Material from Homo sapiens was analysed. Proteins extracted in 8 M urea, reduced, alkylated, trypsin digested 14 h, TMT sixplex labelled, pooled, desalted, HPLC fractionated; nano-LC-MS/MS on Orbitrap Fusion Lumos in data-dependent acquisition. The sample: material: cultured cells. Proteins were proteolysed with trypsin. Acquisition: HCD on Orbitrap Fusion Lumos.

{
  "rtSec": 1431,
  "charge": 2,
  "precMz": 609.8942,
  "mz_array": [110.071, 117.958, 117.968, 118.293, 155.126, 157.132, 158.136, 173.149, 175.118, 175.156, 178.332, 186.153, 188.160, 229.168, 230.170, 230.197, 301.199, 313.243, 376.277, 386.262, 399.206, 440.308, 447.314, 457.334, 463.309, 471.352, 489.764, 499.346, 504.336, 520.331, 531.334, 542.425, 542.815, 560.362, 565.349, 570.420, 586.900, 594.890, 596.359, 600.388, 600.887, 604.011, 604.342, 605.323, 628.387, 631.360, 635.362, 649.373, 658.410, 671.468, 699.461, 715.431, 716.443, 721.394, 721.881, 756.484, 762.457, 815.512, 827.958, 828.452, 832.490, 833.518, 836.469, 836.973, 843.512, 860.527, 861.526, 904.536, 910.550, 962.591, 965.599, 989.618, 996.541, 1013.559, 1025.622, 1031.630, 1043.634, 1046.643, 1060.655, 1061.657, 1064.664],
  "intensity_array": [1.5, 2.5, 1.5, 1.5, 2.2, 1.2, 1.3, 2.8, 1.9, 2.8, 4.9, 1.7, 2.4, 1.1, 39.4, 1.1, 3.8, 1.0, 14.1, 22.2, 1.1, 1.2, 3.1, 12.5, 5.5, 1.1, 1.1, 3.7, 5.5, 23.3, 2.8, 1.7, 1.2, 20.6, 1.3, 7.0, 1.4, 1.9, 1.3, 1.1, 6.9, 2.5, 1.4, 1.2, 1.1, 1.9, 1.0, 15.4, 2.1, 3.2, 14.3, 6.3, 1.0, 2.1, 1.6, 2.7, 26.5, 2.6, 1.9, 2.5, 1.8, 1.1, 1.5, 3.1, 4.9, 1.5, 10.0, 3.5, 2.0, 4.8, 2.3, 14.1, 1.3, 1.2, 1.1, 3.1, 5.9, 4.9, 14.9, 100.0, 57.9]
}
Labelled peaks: cleaved tag at 230.17, y5 at 762.46, y3 at 520.33, y6^2+ at 560.36, y4 at 649.37, b4 at 699.46, y1 at 376.28, b2 at 457.33, b3 at 570.42, prec-H2O^2+ at 600.89, y2 at 463.31, b6 at 843.51, a4 at 671.47, b5 at 756.48, y4-H2O at 631.36, a3 at 542.43, b2-NH3 at 440.31
Plausible peptides:
1. VK(tmt)LEGSK(tmt)	secure
Formula: C49[13C]8H101N11[15N]2O15 | Calculated mass: 1217.7749 Da | Mass error: -0.9 ppm | Matched intensity: 37% | Bond coverage: 6 of 6 | Protein match: Protein RCC2 (RCC2, Q9P258) | Species: Homo sapiens | Precursor neutral mass: 1217.774 Da | Order not shown by the fragments: none